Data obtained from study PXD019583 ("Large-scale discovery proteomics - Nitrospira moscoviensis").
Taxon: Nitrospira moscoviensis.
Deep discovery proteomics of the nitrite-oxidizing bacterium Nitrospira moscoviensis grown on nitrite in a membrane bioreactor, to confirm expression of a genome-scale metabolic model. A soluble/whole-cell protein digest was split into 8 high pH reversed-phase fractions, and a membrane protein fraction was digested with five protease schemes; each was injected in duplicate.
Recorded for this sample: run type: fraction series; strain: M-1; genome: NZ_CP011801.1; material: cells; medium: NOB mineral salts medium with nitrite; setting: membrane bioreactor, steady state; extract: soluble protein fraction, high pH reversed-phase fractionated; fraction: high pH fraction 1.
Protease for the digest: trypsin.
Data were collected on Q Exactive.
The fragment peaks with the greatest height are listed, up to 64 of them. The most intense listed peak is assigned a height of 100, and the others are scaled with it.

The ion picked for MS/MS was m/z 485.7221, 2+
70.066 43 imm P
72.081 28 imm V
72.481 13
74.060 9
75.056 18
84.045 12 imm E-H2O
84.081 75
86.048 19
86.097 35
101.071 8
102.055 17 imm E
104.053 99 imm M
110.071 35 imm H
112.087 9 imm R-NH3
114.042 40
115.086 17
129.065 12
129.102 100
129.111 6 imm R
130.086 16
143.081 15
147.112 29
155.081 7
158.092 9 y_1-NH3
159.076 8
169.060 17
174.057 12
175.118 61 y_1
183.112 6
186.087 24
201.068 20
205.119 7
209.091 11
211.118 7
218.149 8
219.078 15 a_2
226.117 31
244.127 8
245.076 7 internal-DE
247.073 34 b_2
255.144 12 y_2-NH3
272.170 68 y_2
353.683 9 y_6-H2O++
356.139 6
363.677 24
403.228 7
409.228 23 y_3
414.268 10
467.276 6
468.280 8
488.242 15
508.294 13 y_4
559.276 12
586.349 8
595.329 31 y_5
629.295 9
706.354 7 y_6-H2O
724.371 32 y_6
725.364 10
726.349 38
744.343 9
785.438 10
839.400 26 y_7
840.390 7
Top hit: MDESVHPR
Match probability: 99%
Bonds covered: 7 of 7; Source protein: Uncharacterized protein (NITMOv2_4308, A0A0K2GII8); Order not fixed by the main ion series: none